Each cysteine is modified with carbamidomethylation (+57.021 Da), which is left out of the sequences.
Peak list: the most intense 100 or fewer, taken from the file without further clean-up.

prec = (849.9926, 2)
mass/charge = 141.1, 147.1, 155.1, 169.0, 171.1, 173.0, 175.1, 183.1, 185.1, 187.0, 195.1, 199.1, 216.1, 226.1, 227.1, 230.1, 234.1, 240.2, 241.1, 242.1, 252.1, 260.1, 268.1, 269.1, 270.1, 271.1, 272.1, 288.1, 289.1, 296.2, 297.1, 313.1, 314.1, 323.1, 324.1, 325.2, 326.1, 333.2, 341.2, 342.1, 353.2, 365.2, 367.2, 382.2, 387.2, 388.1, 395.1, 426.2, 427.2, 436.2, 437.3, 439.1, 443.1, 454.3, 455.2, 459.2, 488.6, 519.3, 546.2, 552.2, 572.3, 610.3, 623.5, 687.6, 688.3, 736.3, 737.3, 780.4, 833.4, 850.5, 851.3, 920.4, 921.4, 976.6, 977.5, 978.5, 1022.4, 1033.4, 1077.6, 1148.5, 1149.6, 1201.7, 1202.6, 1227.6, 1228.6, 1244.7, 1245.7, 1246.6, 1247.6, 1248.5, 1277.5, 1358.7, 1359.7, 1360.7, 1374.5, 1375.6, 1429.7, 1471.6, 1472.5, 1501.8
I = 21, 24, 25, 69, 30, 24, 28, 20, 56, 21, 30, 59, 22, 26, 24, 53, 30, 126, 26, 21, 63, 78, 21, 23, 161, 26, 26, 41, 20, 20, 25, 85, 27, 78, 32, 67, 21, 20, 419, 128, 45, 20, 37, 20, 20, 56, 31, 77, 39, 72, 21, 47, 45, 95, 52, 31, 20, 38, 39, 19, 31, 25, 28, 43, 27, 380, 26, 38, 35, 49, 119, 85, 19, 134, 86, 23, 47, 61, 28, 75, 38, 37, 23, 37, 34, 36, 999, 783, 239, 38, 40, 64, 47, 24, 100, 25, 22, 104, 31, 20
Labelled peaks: 185.1 y1+, 610.3 y5+, 780.4 y7+, 976.6 y9+, 1077.6 y10+, 1245.7 y12+, 1358.7 y13+, 1429.7 y14+, 199.1 b2+, 270.1 b3+, 341.2 b4+, 454.3 b5+, 1227.6 y12-H2O+, 252.1 b3-H2O+, 323.1 b4-H2O+, 436.2 b5-H2O+, 171.1 a2+, 313.1 a4+, 426.2 a5+, 977.5 y9+ 13C, 1246.6 y12+ 13C, 1359.7 y13+ 13C
Potential peptides:
  TPAAIPATPVAVSQPIR[Label:13C(6)15N(4)], probability 0.99
Modifications: a heavy SILAC label on R17; Elemental formula: C70[13C]6H129N17[15N]4O22; Observed mass: 1697.971 Da; Residues the ladder does not order: T1-P2, P6-A7, P9-V10, A11-V12, S13-I16

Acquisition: Origin (species): Homo sapiens. Tandem mass spectra were obtained on Orbitrap Fusion. Fragments were measured at unit resolution, so match them within 0.5 m/z.